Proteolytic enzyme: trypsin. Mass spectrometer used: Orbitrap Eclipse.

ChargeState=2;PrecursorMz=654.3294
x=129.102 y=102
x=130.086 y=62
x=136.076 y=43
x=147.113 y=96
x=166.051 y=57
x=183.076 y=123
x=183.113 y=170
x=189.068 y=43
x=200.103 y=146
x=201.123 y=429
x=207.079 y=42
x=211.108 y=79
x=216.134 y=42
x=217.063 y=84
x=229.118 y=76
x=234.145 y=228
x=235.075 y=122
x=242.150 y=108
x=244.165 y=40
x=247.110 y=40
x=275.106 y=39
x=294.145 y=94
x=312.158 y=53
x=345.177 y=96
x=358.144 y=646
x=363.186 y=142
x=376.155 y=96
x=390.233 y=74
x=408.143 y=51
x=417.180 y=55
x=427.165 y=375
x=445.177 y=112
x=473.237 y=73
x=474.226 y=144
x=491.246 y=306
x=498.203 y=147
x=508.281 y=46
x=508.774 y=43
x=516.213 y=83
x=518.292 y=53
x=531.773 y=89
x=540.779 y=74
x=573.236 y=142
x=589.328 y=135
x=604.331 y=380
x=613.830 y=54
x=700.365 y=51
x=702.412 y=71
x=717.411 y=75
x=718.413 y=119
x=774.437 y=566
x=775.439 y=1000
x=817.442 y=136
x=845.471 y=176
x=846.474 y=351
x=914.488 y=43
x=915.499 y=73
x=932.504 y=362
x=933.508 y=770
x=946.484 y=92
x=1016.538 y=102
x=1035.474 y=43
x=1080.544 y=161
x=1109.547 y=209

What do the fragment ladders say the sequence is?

The precursor has m/z 654.3294 and charge 2+, which gives a neutral mass of 1306.644 Da.

Start at 19.018 (water plus a proton) and follow the y series from the C-terminus:
y1 147.113: +128.095 = K
y2 234.145: +87.032 = S
y3 363.186: +129.041 = E
y4 491.246: +128.060 = Q
y5 604.331: +113.085 = L/I
y6 717.411: +113.080 = L/I
y7 774.437: +57.026 = G
y8 845.471: +71.034 = A
y9 932.504: +87.033 = S
Gap between the last y ion and the whole peptide (MH+): 375.15 = a gap (residues unknown)

We read the b series from the N-terminus, starting from a proton (1.007):
b2 229.118: +228.111 = maybe D + L/I, or E + V, or M + P; order not shown
b3 376.155: +147.037 = M(+15.99)

Combined: [228.111]M(+15.99)SAGLLQESK. These steps give only the mass of each gap. Read L as L or I.

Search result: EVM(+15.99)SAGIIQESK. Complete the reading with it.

EV weighs 228.111, for the gap of 228.111.
Whole peptide: calculated 1306.644 Da, measured 1306.644.

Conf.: near certain
Peaks accounted for: 358.144 [b3-H2O], 774.437 [y7], 201.123 [a2], 604.331 [y5], 932.504 [y9], 491.246 [y4], 234.145 [y2], 845.471 [y8], 363.186 [y3], 573.236 [b6-H2O], 235.075 [internal M(+15.99)S], 445.177 [b4-H2O], 242.150 [internal IQ], 129.102 [y1-H2O], 147.113 [y1], 376.155 [b3], 345.177 [y3-H2O], 217.063 [internal M(+15.99)S-H2O], 516.213 [b5-H2O], 211.108 [b2-H2O], 229.118 [b2], 717.411 [y6], 473.237 [y4-H2O], 130.086 [y1-NH3], 312.158 [b3-CH4SO], 914.488 [y9-H2O], 216.134 [y2-H2O], 207.079 [internal M(+15.99)S-CO], 247.110 [internal VM(+15.99)]